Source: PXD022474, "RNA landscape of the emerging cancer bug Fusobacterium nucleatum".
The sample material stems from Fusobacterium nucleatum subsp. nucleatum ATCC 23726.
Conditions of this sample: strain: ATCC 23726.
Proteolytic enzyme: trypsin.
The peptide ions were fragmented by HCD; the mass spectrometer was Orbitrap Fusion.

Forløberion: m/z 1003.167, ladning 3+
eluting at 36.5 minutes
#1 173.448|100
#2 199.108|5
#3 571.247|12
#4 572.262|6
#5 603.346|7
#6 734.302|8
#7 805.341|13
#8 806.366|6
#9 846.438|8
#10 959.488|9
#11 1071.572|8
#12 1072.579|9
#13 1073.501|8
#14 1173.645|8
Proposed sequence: (+26.02)-ATADGEYAVGVTYENPAVTLLQDGATNLK 40%
Precursor neutral mass: 3006.479 Da
Peak identities: 805.34 -> b(8); 571.25 -> b(6); 1072.58 -> y(10); 734.30 -> b(7); 1173.65 -> y(11); 846.44 -> y(8); 603.35 -> y(6); 199.11 -> b(2)